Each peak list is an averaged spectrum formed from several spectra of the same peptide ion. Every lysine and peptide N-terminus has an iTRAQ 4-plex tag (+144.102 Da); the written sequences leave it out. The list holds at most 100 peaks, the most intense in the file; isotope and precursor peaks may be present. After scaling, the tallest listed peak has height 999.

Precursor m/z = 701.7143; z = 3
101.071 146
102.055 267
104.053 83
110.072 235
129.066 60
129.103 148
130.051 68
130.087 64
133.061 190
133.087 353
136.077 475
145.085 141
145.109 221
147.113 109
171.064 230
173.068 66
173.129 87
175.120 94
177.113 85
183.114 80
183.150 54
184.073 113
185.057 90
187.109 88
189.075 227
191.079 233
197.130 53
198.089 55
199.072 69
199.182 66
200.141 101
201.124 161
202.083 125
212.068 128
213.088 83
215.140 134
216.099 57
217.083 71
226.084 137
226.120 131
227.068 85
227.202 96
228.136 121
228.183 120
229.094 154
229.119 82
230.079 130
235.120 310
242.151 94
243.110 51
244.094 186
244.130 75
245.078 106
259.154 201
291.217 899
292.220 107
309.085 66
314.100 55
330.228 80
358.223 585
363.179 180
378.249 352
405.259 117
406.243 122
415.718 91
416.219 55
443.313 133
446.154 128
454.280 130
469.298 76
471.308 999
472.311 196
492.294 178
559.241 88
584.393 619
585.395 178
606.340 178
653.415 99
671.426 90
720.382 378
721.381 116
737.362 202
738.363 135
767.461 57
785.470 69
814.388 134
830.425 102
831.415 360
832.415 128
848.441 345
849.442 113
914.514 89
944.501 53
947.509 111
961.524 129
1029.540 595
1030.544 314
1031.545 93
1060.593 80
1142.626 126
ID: NVIISNEDIIQNNNSK
Est. probability: 0.99
Chemical formula: C83[13C]6H151N25[15N]2O31
Calculated monoisotopic mass: 2102.1211 Da
Intensity explained: 63%
Backbone bonds with an ion: 15 of 15
Assigned peaks: 101.07 (Imm-Q), 102.06 (Imm-E), 145.11 (cleaved tag), 173.13 (internal IS-CO), 183.11 (internal IS-H2O), 184.07 (internal SN-H2O), 201.12 (internal IS), 202.08 (internal SN), 216.10 (internal NE-CO), 217.08 (internal ED-CO), 226.08 (internal NE-H2O), 227.07 (internal ED-H2O), 229.09 (internal NN), 229.12 (internal DI), 242.15 (internal IQ), 243.11 (internal QN), 244.09 (internal NE), 245.08 (internal ED), 259.15 (b1), 291.22 (y1), 292.22 (y1 13C), 330.23 (a2), 358.22 (b2), 378.25 (y2), 415.72 (y6-H2O²⁺), 416.22 (y6-H2O²⁺ 13C), 443.31 (a3), 446.15 (internal SNED), 454.28 (b3-NH3), 471.31 (b3), 472.31 (b3 13C), 492.29 (y3), 584.39 (b4), 585.40 (b4 13C), 606.34 (y4), 653.42 (b5-H2O), 671.43 (b5), 720.38 (y5), 721.38 (y5 13C), 767.46 (b6-H2O), 785.47 (b6), 830.43 (y6-H2O), 831.42 (y6-NH3), 832.42 (y6-NH3 13C), 848.44 (y6), 849.44 (y6 13C), 914.51 (b7), 944.50 (y7-NH3), 961.52 (y7), 1029.54 (b8), 1030.54 (b8 13C), 1031.55 (b8 13C2), 1142.63 (b9)

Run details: The sample material stems from Plasmodium falciparum. The peptide ions were fragmented by HCD.